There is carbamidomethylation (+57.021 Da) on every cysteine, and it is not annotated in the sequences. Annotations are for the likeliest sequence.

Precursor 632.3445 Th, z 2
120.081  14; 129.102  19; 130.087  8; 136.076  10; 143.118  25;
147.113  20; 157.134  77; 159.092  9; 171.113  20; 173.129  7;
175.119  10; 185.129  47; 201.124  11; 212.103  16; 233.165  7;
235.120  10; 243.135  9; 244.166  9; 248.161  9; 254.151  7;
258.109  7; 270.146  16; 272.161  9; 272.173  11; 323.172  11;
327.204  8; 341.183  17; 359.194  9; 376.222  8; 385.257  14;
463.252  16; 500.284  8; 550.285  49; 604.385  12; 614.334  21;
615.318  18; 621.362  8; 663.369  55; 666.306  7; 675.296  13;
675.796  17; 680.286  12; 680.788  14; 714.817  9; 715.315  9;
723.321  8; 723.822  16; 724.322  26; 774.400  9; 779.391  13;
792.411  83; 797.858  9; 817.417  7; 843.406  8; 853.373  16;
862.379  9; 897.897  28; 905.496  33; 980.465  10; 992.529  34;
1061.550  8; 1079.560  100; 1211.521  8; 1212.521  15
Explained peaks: 147.113 = y1 +K | 248.161 = y2 +T | 376.222 = y4 +GA | 463.252 = y5 +S | 550.285 = y6 +S | 663.369 = y7 +L | 792.411 = y8 +E | 905.496 = y9 +L | 992.529 = y10 +S | 1079.560 = y11 +S | 185.129 = b2 +AL | 272.161 = b3 +S | 359.194 = b4 +S | 129.102 = y1-H2O | 130.087 = y1-NH3 | 774.400 = y8-H2O | 1061.550 = y11-H2O | 254.151 = b3-H2O | 341.183 = b4-H2O | 157.134 = a2 | 244.166 = a3 | 173.129 = internal-LS-CO | 201.124 = internal-LS | 243.135 = internal-LE
Call: ALSSLELSSGATK
P(correct): 0.99
Alternatives: none close
Modifications: none; Elemental formula: C53H94N14O21; Theoretical neutral mass: 1262.6718 Da; Precursor error: +2.1 ppm; Backbone bonds with an ion: 10 of 12; Precursor neutral mass: 1262.674 Da; Order taken from the database: A1-L2, G10-A11

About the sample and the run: Organism of origin: Cricetulus griseus. Conditions of this sample: strain: CHO-K1GS (non-antibody producing); material: cell pellet; medium: CD FortiCHO with 4 mM L-glutamine; treatment: cycloheximide before harvest; dose: 100 µg/ml for 5 min; time: 96 h (exponential phase). The sample was digested using trypsin. Acquisition: HCD on Orbitrap Eclipse.